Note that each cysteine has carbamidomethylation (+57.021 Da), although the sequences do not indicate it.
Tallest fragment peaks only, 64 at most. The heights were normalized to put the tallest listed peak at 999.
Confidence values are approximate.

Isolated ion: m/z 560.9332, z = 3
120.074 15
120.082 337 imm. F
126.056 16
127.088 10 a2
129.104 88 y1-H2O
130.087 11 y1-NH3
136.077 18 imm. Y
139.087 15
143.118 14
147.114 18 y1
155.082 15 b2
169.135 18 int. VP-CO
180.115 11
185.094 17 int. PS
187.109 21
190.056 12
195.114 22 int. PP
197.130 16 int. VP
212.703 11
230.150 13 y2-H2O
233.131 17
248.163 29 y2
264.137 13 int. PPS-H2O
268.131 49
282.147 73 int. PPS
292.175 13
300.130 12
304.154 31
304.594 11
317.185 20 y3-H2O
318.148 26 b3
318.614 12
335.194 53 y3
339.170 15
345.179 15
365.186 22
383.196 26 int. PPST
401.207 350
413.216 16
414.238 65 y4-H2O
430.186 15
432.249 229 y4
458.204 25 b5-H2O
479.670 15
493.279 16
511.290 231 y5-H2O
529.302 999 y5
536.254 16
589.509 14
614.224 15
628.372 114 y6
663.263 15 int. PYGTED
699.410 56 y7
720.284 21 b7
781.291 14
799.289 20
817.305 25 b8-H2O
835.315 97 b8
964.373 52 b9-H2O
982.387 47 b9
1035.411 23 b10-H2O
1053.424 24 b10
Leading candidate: GPYGTEDDFAVPPSTK 0.99
Modifications: none | Chemical formula: C75H109N17O27 | Theoretical neutral mass: 1679.7679 Da | Mass error: +5.9 ppm | Share of listed intensity explained: 78% | Backbone bonds with an ion: 11 of 15 | Organism: Homo sapiens | Neutral mass: 1679.778 Da | Stretches of unproven order: G1-P2, G4-D7

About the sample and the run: The sample was prepared from Homo sapiens. The peptides come from proteins digested with trypsin. The spectra were recorded with HCD fragmentation.